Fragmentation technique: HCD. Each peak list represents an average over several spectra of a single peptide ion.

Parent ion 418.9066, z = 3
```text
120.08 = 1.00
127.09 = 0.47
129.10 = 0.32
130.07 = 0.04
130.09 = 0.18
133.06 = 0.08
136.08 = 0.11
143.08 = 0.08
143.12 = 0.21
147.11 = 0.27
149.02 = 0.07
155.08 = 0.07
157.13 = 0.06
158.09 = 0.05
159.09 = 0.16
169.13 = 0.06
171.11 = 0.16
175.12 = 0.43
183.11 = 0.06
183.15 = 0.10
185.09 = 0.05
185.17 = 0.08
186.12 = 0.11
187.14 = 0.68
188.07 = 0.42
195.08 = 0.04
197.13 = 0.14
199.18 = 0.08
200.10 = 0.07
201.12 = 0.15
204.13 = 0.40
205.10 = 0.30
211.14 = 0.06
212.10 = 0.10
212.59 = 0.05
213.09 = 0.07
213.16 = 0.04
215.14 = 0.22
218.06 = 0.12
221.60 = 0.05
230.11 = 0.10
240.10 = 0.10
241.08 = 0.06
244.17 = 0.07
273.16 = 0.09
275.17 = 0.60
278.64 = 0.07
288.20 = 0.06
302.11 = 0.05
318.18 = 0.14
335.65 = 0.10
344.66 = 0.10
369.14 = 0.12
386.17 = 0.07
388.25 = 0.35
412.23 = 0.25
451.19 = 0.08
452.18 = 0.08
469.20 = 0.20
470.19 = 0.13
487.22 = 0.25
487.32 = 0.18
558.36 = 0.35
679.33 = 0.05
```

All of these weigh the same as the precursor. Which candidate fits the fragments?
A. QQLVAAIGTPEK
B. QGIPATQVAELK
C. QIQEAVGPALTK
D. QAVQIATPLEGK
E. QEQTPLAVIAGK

Option E: QEQTPLAVIAGK. In terms of matched b and y ions, the counts are 1 for A, 1 for B, 1 for C, 3 for D and 9 for E.

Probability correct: 99%
Explained peaks: 129.10 = y1-H2O, 130.09 = y1-NH3, 147.11 = y1, 186.12 = y2-H2O, 204.13 = y2, 230.11 = a2, 240.10 = b2-H2O, 241.08 = b2-NH3, 244.17 = y5^2, 275.17 = y3, 369.14 = b3-NH3, 386.17 = b3, 388.25 = y4, 469.20 = b4-H2O, 470.19 = b4-NH3, 487.22 = b4, 487.32 = y5, 558.36 = y6, 679.33 = b6-H2O